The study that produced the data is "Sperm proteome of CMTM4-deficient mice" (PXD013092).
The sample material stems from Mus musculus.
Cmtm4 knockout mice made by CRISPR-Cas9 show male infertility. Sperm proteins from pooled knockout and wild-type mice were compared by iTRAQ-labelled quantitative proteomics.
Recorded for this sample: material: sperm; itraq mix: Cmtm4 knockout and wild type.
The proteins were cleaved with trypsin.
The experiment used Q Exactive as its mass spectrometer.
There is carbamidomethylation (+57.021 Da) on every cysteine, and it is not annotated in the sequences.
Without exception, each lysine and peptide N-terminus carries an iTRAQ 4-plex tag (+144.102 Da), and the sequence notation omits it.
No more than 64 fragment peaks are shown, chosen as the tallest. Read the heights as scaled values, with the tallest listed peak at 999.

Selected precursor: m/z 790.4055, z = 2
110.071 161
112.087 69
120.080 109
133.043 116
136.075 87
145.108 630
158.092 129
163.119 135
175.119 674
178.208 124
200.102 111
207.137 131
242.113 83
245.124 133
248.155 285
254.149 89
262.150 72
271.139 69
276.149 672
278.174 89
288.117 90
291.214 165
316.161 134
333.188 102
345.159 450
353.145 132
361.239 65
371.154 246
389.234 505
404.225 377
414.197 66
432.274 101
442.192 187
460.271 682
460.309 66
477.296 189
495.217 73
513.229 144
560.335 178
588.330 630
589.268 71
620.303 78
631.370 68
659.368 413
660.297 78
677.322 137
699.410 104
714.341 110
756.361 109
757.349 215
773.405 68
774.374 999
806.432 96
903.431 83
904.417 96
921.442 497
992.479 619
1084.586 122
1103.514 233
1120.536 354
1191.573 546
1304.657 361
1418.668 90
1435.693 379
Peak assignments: 175.119 -> y1, 262.150 -> y2, 333.188 -> y3, 404.225 -> y4, 620.303 -> y6, 677.322 -> y7, 774.374 -> y8, 921.442 -> y9, 992.479 -> y10, 1120.536 -> y11, 1191.573 -> y12, 1304.657 -> y13, 276.149 -> b1, 389.234 -> b2, 460.271 -> b3, 588.330 -> b4, 659.368 -> b5, 806.432 -> b6, 158.092 -> y1-NH3, 245.124 -> y2-NH3, 316.161 -> y3-NH3, 660.297 -> y7-NH3, 756.361 -> y8-H2O, 757.349 -> y8-NH3, 903.431 -> y9-H2O, 904.417 -> y9-NH3, 1103.514 -> y11-NH3, 248.155 -> a1, 361.239 -> a2, 432.274 -> a3, 560.335 -> a4, 631.370 -> a5, 200.102 -> AQ internal, 242.113 -> PGS internal, 271.139 -> AQA internal, 288.117 -> SEA internal, 371.154 -> PGSE internal, 442.192 -> PGSEA internal, 513.229 -> PGSEAA internal, 112.087 -> imm. R-NH3, 120.080 -> imm. F, 145.108 -> whole tag
Sequences that fit:
* MLAQAFPGSEAASR: near certain, 99%
Modifications: only the fixed ones
Elemental formula: C65[13C]3H110N19[15N]O21S
Calculated monoisotopic mass: 1578.7946 Da
Backbone bonds with an ion: 12 of 13
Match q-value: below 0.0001
Protein's organism: Mus musculus
Precursor neutral mass: 1578.796 Da